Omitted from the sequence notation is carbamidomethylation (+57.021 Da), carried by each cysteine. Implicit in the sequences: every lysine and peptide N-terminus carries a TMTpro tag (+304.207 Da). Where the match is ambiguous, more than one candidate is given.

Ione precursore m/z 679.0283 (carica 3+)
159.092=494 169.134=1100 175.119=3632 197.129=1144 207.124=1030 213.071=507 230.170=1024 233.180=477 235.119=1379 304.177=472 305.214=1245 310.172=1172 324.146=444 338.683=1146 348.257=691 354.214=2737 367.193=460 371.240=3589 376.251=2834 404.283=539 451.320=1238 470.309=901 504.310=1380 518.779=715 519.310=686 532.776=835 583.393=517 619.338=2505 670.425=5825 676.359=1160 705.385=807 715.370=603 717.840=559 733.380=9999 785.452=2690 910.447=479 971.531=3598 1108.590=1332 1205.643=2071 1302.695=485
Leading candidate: AQDGGPPHWDSLVPVR, probability 99%
Calculated mass: 2034.0608 Da
Precursor mass error: +1.1 ppm
Explained intensity: 86%
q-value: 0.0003
Measured neutral mass: 2034.063 Da
Order not shown by the fragments: P14-V15
Ion assignments:
159.092=494 [imm. W] 169.134=1100 [int VP-CO] 175.119=3632 [y_1] 197.129=1144 [int VP] 207.124=1030 [int PH-CO] 213.071=507 [n/a] 230.170=1024 [n/a] 233.180=477 [n/a] 235.119=1379 [int PH] 304.177=472 [n/a] 305.214=1245 [tag ion] 310.172=1172 [n/a] 324.146=444 [int HW] 338.683=1146 [n/a] 348.257=691 [a_1] 354.214=2737 [y_3-NH3] 367.193=460 [n/a] 371.240=3589 [y_3] 376.251=2834 [b_1] 404.283=539 [n/a] 451.320=1238 [n/a] 470.309=901 [y_4] 504.310=1380 [b_2] 518.779=715 [n/a] 519.310=686 [n/a] 532.776=835 [b_8++] 583.393=517 [y_5] 619.338=2505 [b_3] 670.425=5825 [y_6] 676.359=1160 [b_4] 705.385=807 [a_5] 715.370=603 [b_5-H2O] 717.840=559 [b_11-H2O++] 733.380=9999 [b_5] 785.452=2690 [y_7] 910.447=479 [n/a] 971.531=3598 [y_8] 1108.590=1332 [y_9] 1205.643=2071 [y_10] 1302.695=485 [y_11]

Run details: Sample: Rattus norvegicus. Sample details: material: whole brain. The proteins underwent trypsin digestion. MS2 spectra: HCD, acquired on Orbitrap Fusion.